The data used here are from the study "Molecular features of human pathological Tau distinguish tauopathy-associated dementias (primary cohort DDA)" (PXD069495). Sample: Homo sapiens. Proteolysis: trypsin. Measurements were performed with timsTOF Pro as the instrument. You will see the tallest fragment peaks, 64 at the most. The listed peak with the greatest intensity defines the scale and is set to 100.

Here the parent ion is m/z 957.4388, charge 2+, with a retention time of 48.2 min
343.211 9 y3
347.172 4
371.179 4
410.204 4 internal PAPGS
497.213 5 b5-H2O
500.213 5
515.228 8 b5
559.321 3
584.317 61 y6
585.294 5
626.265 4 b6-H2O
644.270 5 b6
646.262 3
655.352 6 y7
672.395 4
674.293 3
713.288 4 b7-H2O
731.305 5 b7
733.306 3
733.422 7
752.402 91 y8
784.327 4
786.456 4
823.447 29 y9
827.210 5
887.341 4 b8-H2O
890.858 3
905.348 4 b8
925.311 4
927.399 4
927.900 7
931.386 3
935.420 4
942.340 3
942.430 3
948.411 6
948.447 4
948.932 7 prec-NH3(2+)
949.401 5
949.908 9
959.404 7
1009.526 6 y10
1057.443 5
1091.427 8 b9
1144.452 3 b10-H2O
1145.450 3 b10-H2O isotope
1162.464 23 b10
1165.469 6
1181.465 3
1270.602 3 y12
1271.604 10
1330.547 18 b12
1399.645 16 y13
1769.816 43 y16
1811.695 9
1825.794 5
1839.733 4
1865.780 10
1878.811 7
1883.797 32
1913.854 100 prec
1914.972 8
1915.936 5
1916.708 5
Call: GSPC[+71.0371]VESC[+71.0371]WAPAPGSPAR
Chance of being right: 99%
Other candidates: none in contention
Explained intensity: 68%
Protein: Calcium/calmodulin-dependent protein kinase kinase 2 (CAMKK2, Q96RR4)
Taxon: Homo sapiens
Observed mass: 1912.863 Da
Order taken from the database: G1-S2, P3-V5, P13-S15, P16-R18